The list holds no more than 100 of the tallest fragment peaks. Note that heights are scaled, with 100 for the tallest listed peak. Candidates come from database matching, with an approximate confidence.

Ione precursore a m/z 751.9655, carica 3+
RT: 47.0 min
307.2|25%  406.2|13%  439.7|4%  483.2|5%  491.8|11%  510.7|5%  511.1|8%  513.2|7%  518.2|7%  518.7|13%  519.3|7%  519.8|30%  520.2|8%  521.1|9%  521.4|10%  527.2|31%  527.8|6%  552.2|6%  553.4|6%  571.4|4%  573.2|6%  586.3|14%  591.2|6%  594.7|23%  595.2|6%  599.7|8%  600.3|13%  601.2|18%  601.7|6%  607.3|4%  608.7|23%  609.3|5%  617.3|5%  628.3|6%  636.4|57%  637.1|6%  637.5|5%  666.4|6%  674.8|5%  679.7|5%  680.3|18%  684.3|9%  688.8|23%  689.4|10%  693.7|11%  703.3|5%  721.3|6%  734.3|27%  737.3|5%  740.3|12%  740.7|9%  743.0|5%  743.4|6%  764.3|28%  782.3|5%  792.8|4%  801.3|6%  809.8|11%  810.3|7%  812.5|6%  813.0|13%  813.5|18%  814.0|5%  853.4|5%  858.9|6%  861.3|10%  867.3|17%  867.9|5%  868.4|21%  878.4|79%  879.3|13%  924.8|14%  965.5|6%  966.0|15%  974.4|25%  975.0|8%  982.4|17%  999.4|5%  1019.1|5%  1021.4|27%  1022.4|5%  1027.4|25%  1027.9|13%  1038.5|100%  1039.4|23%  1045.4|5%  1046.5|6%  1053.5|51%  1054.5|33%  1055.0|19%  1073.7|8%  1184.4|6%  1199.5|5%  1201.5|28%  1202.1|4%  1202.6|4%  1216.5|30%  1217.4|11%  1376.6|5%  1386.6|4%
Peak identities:
  307.2 y2
  406.2 y3
  521.4 y4
  636.4 y5
  764.3 y6
  878.4 y7
  1038.5 y8
  519.8 y8(2+)
  1201.5 y9
  601.2 y9(2+)
  1386.6 y11
  693.7 y11(2+)
  1027.4 y17(2+)
  684.3 b6
  868.4 b8
  982.4 b9
  491.8 b9(2+)
  1053.5 b10
  527.2 b10(2+)
  1216.5 b11
  608.7 b11(2+)
  1376.6 b12
  688.8 b12(2+)
  809.8 b14(2+)
  867.3 b15(2+)
  924.8 b16(2+)
  974.4 b17(2+)
  861.3 y7-NH3
  1021.4 y8-NH3
  1199.5 b11-NH3
  879.3 y7 M+1
  1022.4 y8-NH3 M+1
  1039.4 y8 M+1
  1217.4 b11 M+1
Ranked matches: {"AEGC[Carbamidomethyl]EHALNAYC[Carbamidomethyl]NQDDVC[Carbamidomethyl]K": "99%"}
Mods: carbamidomethylation on C4, carbamidomethylation on C12 and carbamidomethylation on C18; Chemical formula: C89H136N28O35S3; Calculated mass: 2252.8885 Da; Cleavages seen: 12 of 18; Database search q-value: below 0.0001; Source protein: Secreted protein (AB1Y20_001539, A0AB34K818); Location: 26-44; Species: Prymnesium parvum; Measured neutral mass: 2252.875 Da; Order not shown by the fragments: A1-E2, G3-H6, A7-L8, C18-K19

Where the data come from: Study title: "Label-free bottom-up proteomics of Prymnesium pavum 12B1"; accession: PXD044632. Species sampled: Prymnesium parvum. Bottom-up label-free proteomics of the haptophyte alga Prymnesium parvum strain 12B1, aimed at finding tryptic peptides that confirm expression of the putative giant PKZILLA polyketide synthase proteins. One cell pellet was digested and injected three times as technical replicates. Sample conditions: strain: 12B1; material: lyophilized cell pellet; extract: tryptic peptides (urea/SDS lysate). The proteins were cleaved with trypsin. For these measurements the instrument was Orbitrap Fusion and fragmentation was done by CID. Fragment masses are of low resolution, good to about 0.5 m/z.